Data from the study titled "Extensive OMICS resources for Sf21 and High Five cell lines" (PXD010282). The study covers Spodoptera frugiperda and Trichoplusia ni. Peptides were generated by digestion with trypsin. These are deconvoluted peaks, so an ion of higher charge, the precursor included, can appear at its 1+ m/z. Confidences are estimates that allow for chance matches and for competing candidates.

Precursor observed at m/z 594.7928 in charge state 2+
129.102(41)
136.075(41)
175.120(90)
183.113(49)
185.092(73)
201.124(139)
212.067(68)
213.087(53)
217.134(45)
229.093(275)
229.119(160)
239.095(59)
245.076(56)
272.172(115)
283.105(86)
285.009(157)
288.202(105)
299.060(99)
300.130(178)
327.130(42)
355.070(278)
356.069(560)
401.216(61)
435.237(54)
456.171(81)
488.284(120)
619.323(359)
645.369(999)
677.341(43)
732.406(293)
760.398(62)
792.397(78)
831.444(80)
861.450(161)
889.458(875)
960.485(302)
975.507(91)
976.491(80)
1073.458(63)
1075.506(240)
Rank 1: NNAPFPFPER
Match probability: 0.90
Formula: C55H77N15O15 | Monoisotopic mass: 1187.5724 Da | Precursor error: -1.1 ppm | From protein: Uncharacterized protein LOC113496173 isoform X1 (LOC113496173, A0A7E5VRZ5) | Residues: 106-115 | Organism: Trichoplusia ni | Order not fixed by the main ion series: F5-F7, P8-E9
Marked peaks:
  175.120 y1
  212.067 b2-17
  229.093 b2
  283.105 b3-17
  300.130 b3
  401.216 y3
  792.397 y6
  889.458 y7
  960.485 y8